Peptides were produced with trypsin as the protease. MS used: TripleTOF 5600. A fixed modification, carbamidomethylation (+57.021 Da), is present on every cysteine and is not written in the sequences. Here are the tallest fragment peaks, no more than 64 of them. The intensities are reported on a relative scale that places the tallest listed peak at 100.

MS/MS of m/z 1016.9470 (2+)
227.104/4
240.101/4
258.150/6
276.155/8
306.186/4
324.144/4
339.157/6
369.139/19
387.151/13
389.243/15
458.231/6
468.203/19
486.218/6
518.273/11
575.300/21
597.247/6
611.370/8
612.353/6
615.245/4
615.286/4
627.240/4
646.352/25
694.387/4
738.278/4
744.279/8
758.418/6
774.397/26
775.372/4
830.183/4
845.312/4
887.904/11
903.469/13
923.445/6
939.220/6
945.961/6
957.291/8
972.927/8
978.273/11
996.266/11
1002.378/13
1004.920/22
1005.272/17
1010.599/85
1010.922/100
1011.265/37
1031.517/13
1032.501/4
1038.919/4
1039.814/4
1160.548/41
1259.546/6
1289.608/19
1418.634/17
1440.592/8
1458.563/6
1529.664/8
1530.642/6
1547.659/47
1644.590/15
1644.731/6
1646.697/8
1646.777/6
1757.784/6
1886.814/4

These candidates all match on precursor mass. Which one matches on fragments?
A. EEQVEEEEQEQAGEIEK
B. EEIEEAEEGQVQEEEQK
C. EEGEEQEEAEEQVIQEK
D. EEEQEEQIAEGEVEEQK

Option: A; peptide: EEQVEEEEQEQAGEIEK. b and y ions that find a matching peak: 17 for A, 2 for B, 3 for C and 2 for D.

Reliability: near certain, 99%
Matched peaks: 276.155 (y(2)); 389.243 (y(3)); 518.273 (y(4)); 575.300 (y(5)); 646.352 (y(6)); 774.397 (y(7)); 1031.517 (y(9)); 1160.548 (y(10)); 1289.608 (y(11)); 1418.634 (y(12)); 1547.659 (y(13)); 887.904 (y(15)^2+); 387.151 (b(3)); 486.218 (b(4)); 1002.378 (b(8)); 1458.563 (b(12)); 1886.814 (b(16)); 258.150 (y(2)-H2O); 1529.664 (y(13)-H2O); 1530.642 (y(13)-NH3); 1757.784 (y(15)-NH3); 369.139 (b(3)-H2O); 468.203 (b(4)-H2O); 597.247 (b(5)-H2O); 1440.592 (b(12)-H2O)